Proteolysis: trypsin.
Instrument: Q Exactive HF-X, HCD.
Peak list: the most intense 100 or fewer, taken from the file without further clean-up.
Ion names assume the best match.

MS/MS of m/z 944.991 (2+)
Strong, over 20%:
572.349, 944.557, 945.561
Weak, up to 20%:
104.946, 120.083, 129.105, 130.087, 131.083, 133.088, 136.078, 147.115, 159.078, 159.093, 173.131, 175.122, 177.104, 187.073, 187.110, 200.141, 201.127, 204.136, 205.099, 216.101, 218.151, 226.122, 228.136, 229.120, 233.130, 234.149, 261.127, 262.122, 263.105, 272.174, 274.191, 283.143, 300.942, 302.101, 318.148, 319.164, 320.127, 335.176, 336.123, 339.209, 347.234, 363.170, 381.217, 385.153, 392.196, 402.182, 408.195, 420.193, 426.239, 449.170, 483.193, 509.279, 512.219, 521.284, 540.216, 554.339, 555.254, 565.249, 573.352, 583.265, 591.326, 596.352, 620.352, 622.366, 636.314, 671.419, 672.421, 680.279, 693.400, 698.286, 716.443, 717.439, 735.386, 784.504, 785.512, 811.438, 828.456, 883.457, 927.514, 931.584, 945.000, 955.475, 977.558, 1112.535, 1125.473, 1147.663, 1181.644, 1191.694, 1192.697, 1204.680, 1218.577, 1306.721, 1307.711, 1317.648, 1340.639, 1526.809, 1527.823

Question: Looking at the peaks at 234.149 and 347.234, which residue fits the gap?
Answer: Subtraction gives 113.085, which matches the residue mass of leucine or isoleucine (L/I) (113.084).

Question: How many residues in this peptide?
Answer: Length: 17 residues.

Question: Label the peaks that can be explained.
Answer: [(572.349, "y5"), (1191.694, "y10"), (573.352, "y5 iso1"), (120.083, "immonium F"), (216.101, "b3"), (1192.697, "y10 iso1"), (335.176, "a4"), (671.419, "y6"), (1306.721, "y11"), (136.078, "immonium Y"), (402.182, "b5-H2O"), (129.105, "y1-H2O"), (521.284, "internal PYFL"), (784.504, "y7"), (347.234, "y3"), (620.352, "internal PYFLV"), (339.209, "internal PQL"), (931.584, "y8"), (698.286, "b7"), (226.122, "internal PQ"), (177.104, "internal GF-CO"), (159.078, "b2"), (483.193, "internal FGYD"), (147.115, "y1"), (1526.809, "y13"), (261.127, "internal PY"), (363.170, "b4"), (173.131, "internal LS-CO"), (201.127, "internal LS"), (234.149, "y2"), (408.195, "internal PYF"), (262.122, "internal GFG"), (565.249, "b6-H2O"), (1527.823, "y13 iso1"), (336.123, "internal GYD"), (420.193, "b5"), (205.099, "internal GF"), (130.087, "y1-NH3"), (426.239, "internal PQLS"), (680.279, "b7-H2O"), (583.265, "b6"), (596.352, "y10++"), (554.339, "y5-H2O"), (672.421, "y6 iso1"), (392.196, "a5"), (233.130, "internal PY-CO"), (785.512, "y7 iso1"), (131.083, "a2"), (1218.577, "b11"), (1317.648, "b12")]

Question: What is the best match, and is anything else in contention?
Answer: SAGFGYDPYFLVPQLSK, 0.99